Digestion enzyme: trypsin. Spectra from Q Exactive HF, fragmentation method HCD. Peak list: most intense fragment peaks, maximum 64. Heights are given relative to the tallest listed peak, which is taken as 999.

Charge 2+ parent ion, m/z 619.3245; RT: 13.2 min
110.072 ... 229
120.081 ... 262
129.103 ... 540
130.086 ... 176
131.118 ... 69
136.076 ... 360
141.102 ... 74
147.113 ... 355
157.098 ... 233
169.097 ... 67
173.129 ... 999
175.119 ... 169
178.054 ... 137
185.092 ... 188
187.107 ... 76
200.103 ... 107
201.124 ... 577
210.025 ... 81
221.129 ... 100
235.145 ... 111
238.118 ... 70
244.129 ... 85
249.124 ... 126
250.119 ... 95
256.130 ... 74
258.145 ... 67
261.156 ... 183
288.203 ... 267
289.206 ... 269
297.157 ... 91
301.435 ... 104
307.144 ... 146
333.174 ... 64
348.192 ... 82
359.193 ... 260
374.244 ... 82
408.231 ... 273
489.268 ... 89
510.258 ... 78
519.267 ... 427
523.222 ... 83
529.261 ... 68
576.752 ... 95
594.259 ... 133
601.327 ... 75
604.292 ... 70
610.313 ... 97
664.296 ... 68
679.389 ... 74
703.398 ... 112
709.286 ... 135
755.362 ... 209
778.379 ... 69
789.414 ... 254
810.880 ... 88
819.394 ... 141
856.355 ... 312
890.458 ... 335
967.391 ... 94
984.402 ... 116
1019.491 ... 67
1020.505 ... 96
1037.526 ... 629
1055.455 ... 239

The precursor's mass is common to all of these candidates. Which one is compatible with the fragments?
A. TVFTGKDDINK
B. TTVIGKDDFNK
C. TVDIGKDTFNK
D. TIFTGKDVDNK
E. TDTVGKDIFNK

Answer: A, TVFTGKDDINK.

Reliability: 0.99
Fragment ions:
| m/z | ion |
|---|---|
| 147.113 | y1+ |
| 261.156 | y2+ |
| 374.244 | y3+ |
| 489.268 | y4+ |
| 604.292 | y5+ |
| 789.414 | y7+ |
| 890.458 | y8+ |
| 1037.526 | y9+ |
| 519.267 | y9++ |
| 201.124 | b2+ |
| 348.192 | b3+ |
| 129.103 | y1-H2O+ |
| 130.086 | y1-NH3+ |
| 244.129 | y2-NH3+ |
| 1020.505 | y9-NH3+ |
| 510.258 | y9-H2O++ |
| 173.129 | a2+ |
| 221.129 | int(FT-CO) |
| 249.124 | int(FT) |
| 120.081 | immonium F |